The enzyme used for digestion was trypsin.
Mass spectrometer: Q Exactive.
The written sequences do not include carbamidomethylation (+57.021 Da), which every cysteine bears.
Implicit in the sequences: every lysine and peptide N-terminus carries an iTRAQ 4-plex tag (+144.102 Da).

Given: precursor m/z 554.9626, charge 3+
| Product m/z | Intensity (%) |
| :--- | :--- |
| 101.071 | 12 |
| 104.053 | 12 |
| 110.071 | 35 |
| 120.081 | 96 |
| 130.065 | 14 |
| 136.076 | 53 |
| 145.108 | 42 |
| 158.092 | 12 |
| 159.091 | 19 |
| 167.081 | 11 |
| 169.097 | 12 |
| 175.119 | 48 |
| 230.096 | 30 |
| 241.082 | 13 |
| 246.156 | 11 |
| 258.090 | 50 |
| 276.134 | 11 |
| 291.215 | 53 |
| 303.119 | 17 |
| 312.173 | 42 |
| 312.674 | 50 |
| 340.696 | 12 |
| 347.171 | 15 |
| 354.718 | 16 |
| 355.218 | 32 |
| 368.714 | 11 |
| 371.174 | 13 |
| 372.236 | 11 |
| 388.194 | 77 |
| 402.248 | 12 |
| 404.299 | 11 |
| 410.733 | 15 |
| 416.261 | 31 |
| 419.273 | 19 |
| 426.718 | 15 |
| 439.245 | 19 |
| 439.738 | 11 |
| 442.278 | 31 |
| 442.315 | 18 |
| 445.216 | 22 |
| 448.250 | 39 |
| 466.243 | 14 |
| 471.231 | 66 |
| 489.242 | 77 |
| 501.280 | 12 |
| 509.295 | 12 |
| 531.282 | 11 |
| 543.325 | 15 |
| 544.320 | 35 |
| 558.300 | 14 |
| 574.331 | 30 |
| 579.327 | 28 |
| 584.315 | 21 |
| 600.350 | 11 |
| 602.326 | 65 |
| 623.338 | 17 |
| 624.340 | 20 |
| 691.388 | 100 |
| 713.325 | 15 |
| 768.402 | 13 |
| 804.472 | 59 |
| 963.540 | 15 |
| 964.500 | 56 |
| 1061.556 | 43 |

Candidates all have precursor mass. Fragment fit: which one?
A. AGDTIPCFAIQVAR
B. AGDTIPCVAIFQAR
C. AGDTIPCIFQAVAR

C

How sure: almost certain, 99%
Assignments: 101.071 (imm. Q), 120.081 (imm. F), 145.108 (whole tag), 158.092 (y1-NH3), 175.119 (y1), 230.096 (int. PC-CO), 246.156 (y2), 258.090 (int. PC), 276.134 (int. FQ), 347.171 (int. FQA), 371.174 (int. IPC), 388.194 (b3), 416.261 (y4), 471.231 (b4-H2O), 489.242 (b4), 531.282 (y9++), 544.320 (y5), 574.331 (a5), 584.315 (b5-H2O), 602.326 (b5), 691.388 (y6), 804.472 (y7), 964.500 (y8), 1061.556 (y9)